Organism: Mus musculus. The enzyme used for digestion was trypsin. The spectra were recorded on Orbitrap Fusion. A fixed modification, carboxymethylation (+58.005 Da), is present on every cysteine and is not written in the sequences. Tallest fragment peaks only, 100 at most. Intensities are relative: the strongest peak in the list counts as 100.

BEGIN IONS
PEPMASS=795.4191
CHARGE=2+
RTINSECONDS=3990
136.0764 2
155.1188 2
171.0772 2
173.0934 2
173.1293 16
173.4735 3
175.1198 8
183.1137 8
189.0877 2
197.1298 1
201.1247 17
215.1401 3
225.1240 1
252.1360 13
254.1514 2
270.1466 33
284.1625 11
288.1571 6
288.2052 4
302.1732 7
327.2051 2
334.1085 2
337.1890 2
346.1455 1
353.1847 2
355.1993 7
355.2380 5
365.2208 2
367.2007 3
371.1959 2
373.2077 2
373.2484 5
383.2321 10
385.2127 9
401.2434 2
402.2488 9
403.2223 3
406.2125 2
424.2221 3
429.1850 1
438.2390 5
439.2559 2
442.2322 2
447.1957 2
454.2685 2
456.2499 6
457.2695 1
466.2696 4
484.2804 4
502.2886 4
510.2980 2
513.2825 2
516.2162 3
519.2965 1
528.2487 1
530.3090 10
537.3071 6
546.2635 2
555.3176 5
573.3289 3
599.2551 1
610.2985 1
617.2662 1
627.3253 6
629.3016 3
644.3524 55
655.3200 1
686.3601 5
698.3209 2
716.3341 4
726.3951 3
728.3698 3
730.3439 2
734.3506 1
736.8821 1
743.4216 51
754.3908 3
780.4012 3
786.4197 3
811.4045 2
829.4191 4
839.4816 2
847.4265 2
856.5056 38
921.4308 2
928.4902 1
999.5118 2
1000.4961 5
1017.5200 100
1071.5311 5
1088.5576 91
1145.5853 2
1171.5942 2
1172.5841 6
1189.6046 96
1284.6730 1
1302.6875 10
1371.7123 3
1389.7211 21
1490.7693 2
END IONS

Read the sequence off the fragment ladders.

The precursor has m/z 795.4191 and charge 2+, which gives a neutral mass of 1588.824 Da.

We read the y series from the C-terminus, starting from water plus a proton (19.018):
y1 175.1198: +156.1020 = R
y2 288.2052: +113.0854 = L/I
y3 402.2488: +114.0436 = N
y4 530.3090: +128.0602 = Q
y5 644.3524: +114.0434 = N
y6 743.4216: +99.0692 = V
y7 856.5056: +113.0840 = L/I
y8 1017.5200: +161.0144 = C(+58.01)
y9 1088.5576: +71.0376 = A
y10 1189.6046: +101.0470 = T
y11 1302.6875: +113.0829 = L/I
y12 1389.7211: +87.0336 = S
y13 1490.7693: +101.0482 = T
Last y ion to MH+: 99.06 = V

b ions, from the N-terminus, starting at a proton (1.007):
b2 201.1247: +200.1174 = maybe L/I + S, or T + V; order not shown
b3 288.1571: +87.0324 = S
b4 401.2434: +113.0863 = L/I
b5 502.2886: +101.0452 = T
b6 573.3289: +71.0403 = A
b7 734.3506: +161.0217 = C(+58.01)
b8 847.4265: +113.0759 = L/I

Calculated mass 1588.824 Da; matched peptide VTSLTACLVNQNLR. Caveat: nothing in these steps tells L from I.

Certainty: secure, 99%
Assignments: {"y8": 1017.5200, "y10": 1189.6046, "y9": 1088.5576, "y5": 644.3524, "y6": 743.4216, "y7": 856.5056, "b3-H2O": 270.1466, "y12": 1389.7211, "b2": 201.1247, "a2": 173.1293, "internal TSL-H2O": 284.1625, "y11": 1302.6875, "y4": 530.3090, "b4-H2O": 383.2321, "y3": 402.2488, "b2-H2O": 183.1137, "y1": 175.1198, "internal TSL": 302.1732, "y10-NH3": 1172.5841, "y5-NH3": 627.3253, "b3": 288.1571, "a4": 373.2484, "b6-H2O": 555.3176, "y12-H2O²⁺": 686.3601, "y8-NH3": 1000.4961, "y9-NH3": 1071.5311, "b5-H2O": 484.2804, "b7-H2O": 716.3341, "y2": 288.2052, "b8-H2O": 829.4191, "b5": 502.2886, "internal TSLT": 403.2223, "y6-NH3": 726.3951, "internal LT": 215.1401, "b6": 573.3289, "y12-H2O": 1371.7123, "parent-H2O²⁺": 786.4197, "y10-H2O": 1171.5942, "internal TS-H2O": 171.0772, "b4": 401.2434, "internal LTAC": 447.1957, "y7-NH3": 839.4816, "internal TAC": 334.1085, "internal LVN": 327.2051, "b8": 847.4265, "internal TS": 189.0877, "internal SLTA": 373.2077, "internal TA": 173.0934, "y13": 1490.7693, "y4-NH3": 513.2825, "y11-H2O": 1284.6730, "b7": 734.3506, "internal LT-H2O": 197.1298, "internal ACL": 346.1455, "y13-H2O²⁺": 736.8821, "b9-H2O": 928.4902}